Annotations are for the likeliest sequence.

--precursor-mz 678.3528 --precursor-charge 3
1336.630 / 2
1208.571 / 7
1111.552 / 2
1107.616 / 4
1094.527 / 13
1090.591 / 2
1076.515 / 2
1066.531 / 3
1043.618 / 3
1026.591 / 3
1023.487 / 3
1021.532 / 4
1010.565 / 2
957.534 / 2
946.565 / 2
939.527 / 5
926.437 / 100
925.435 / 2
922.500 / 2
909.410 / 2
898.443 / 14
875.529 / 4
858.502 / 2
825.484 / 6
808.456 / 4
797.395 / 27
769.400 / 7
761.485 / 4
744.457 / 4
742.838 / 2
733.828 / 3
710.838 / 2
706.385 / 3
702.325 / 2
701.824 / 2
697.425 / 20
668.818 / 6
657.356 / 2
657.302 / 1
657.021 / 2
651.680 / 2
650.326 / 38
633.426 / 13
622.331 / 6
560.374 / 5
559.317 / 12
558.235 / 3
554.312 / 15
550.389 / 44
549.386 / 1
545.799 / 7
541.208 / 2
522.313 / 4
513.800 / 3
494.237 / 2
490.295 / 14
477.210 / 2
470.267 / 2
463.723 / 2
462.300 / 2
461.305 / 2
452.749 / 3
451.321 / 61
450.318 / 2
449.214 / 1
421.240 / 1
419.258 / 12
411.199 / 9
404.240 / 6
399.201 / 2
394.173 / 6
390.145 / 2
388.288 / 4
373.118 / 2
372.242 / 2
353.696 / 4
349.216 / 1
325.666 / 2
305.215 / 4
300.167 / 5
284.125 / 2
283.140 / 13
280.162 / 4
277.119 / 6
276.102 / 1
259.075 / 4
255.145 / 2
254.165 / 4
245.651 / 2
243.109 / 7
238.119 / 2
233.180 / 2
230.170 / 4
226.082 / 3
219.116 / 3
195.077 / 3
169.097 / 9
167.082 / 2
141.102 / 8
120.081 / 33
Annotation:
| m/z | ion |
|---|---|
| 120.081 | immonium F |
| 141.102 | int PA-CO |
| 169.097 | int PA |
| 243.109 | int NQ |
| 276.102 | int QM(ox) |
| 277.119 | int FE |
| 283.140 | int PAN |
| 305.215 | tag ion |
| 349.216 | y3^2+ |
| 390.145 | int NQM(ox) |
| 411.199 | int PANQ |
| 419.258 | b1 |
| 451.321 | y1 |
| 462.300 | a2 |
| 470.267 | y5^2+ |
| 490.295 | b2 |
| 522.313 | y7-CH4SO^2+ |
| 545.799 | y7-NH3^2+ |
| 550.389 | y2 |
| 554.312 | y7^2+ |
| 558.235 | int PANQM(ox) |
| 622.331 | a3 |
| 633.426 | y3-CH4SO |
| 650.326 | b3 |
| 657.021 | precursor-CH4SO^3+ |
| 657.302 | int PANQM(ox)V |
| 657.356 | precursor-CH4SO^3+ isotope |
| 697.425 | y3 |
| 761.485 | y4-CH4SO |
| 769.400 | a4 |
| 797.395 | b4 |
| 808.456 | y4-NH3 |
| 825.484 | y4 |
| 875.529 | y5-CH4SO |
| 898.443 | a5 |
| 909.410 | b5-NH3 |
| 922.500 | y5-NH3 |
| 926.437 | b5 |
| 939.527 | y5 |
| 946.565 | y6-CH4SO |
| 1010.565 | y6 |
| 1023.487 | b6 |
| 1043.618 | y7-CH4SO |
| 1066.531 | a7 |
| 1076.515 | b7-H2O |
| 1090.591 | y7-NH3 |
| 1094.527 | b7 |
| 1107.616 | y7 |
| 1208.571 | b8 |
| 1336.630 | b9 |
Candidate peptides: {"(tmtpro)-NAC(cam)FEPANQM(ox)VK(tmtpro)": "99%"}
Calculated mass: 2032.0367 Da
Error: -0.1 ppm
Matched intensity: 79%
Cleavages seen: 11 of 11
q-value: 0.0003
Peptide ends: one end was not made by the enzyme
Residues the ladder does not order: none

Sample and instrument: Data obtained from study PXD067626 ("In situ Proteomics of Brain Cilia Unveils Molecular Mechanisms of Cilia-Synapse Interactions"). Biological source: Mus musculus. Sample details: extract: streptavidin-enriched biotinylated proteins; fraction: fraction 6. Proteolytic enzyme: trypsin. Peptides were fragmented with HCD.